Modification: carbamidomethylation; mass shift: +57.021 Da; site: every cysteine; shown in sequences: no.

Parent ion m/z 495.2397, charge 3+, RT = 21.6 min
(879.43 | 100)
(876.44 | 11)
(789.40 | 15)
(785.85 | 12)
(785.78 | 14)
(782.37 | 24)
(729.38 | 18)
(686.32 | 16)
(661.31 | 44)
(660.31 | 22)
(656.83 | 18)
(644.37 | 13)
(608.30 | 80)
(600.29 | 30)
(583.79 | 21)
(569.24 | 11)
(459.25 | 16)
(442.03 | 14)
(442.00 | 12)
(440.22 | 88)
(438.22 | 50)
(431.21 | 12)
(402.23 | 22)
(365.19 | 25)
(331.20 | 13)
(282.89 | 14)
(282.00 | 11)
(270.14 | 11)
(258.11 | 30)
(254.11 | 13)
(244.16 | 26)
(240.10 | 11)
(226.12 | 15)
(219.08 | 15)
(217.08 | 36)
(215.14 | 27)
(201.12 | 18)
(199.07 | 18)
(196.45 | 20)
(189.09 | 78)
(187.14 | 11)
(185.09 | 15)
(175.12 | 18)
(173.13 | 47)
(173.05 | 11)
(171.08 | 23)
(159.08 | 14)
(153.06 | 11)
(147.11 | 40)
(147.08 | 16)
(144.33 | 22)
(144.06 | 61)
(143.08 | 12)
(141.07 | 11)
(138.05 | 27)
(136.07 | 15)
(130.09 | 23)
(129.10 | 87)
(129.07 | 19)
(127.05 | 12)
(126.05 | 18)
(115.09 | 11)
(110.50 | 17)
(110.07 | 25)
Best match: DTTSSLPADHQSPK, confident, 99%
Mods: none | Formula: C61H98N18O25 | Theoretical neutral mass: 1482.6951 Da | Cleavages seen: 8 of 13 | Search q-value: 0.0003 | Observed mass: 1482.697 Da | Order not fixed by the main ion series: D1-T2, S4-L6, A8-H10
Annotation:
m/z 147.11: y1
m/z 244.16: y2
m/z 331.20: y3
m/z 459.25: y4
m/z 782.37: y7
m/z 879.43: y8
m/z 440.22: y8^2
m/z 583.79: y11^2
m/z 217.08: b2
m/z 129.10: y1-18
m/z 130.09: y1-17
m/z 431.21: y8-18^2
m/z 199.07: b2-18
m/z 189.09: a2
m/z 110.07: H immonium

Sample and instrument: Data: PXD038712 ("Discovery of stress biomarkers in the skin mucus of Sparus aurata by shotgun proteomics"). The origin of the sample is Sparus aurata. Conditions of this sample: material: skin mucus; treatment: hypoxia. Cleavage enzyme: trypsin. The mass spectrometer used for acquisition was Q Exactive.